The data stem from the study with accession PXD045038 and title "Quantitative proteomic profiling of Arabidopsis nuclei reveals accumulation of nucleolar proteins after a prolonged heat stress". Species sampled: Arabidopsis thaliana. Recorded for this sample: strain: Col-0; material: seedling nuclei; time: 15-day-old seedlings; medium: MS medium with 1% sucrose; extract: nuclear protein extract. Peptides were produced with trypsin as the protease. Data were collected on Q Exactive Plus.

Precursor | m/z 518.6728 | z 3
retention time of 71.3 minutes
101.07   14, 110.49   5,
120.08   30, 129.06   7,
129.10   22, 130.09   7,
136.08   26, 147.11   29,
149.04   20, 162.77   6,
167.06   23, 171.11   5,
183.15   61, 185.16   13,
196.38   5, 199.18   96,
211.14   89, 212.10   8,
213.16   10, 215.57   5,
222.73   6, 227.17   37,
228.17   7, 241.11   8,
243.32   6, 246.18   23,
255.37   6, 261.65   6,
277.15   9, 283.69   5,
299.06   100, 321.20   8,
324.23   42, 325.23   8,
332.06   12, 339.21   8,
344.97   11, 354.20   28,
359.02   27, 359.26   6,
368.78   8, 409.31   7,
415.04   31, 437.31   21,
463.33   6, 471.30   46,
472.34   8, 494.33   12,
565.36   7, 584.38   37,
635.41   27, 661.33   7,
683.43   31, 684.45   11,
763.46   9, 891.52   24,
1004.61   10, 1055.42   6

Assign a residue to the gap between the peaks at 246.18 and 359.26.
Gap: 113.08 | Match: leucine or isoleucine (L/I) | Residue mass: 113.08

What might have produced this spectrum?
1. LIPLIIGAQYLIVK (99%)

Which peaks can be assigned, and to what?
101.07 -> imm Q, 129.10 -> y1-H2O, 130.09 -> y1-NH3, 136.08 -> imm Y, 147.11 -> y1, 199.18 -> a2, 227.17 -> b2, 228.17 -> y2-H2O, 246.18 -> y2, 324.23 -> b3, 359.26 -> y3, 409.31 -> a4, 437.31 -> b4, 472.34 -> y4, 494.33 -> internal PLIIG, 635.41 -> y5, 763.46 -> y6, 891.52 -> y8, 1004.61 -> y9

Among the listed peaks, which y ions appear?
y1, y2, y3, y4, y5, y6, y8 and y9.

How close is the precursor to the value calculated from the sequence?
That is an error of +0.6 ppm, since the calculated m/z is 518.6725.

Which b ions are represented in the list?
b2, b3 and b4.